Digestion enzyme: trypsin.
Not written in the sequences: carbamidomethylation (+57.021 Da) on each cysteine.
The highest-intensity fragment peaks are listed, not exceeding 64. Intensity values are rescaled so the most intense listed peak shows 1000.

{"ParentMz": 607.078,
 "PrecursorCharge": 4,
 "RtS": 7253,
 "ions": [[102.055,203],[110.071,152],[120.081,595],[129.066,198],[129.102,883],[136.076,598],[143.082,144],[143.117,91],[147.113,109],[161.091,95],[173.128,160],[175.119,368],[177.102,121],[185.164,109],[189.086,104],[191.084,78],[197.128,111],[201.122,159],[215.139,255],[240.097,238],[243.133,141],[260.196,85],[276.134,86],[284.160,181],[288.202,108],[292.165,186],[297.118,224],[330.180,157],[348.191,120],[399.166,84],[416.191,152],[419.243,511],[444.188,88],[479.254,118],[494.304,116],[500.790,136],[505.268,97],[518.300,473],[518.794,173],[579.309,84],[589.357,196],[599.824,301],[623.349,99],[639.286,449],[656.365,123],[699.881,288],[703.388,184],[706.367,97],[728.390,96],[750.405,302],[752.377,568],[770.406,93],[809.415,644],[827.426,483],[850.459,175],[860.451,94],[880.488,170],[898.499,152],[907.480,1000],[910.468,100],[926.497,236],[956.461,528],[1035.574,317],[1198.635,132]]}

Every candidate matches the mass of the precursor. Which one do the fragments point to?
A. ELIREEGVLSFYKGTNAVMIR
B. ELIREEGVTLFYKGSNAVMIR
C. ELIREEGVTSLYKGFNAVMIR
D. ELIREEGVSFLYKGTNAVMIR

Answer: C
b and y ions matched to peaks: 11 for A, 12 for B, 17 for C and 11 for D.

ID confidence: 99%
Peak identities: a(1) at 102.055; imm. F at 120.081; imm. Y at 136.076; internal-TS-28 at 161.091; internal-VT-28 at 173.128; y(1) at 175.119; internal-TS at 189.086; internal-VT at 201.122; a(2) at 215.139; b(2) at 243.133; y(2) at 288.202; internal-YK at 292.165; y(3) at 419.243; b(4)-18 at 494.304; b(9)-18^2 at 505.268; y(10)^2 at 599.824; b(5)-18 at 623.349; y(11)^2 at 656.365; y(12)^2 at 699.881; y(6) at 703.388; y(19)^3 at 728.390; y(13)^2 at 750.405; b(6) at 770.406; b(7)-18 at 809.415; b(7) at 827.426; y(7) at 850.459; a(8) at 898.499; y(8) at 907.480; b(16)-17^2 at 910.468; b(8) at 926.497; y(9) at 1035.574; y(10) at 1198.635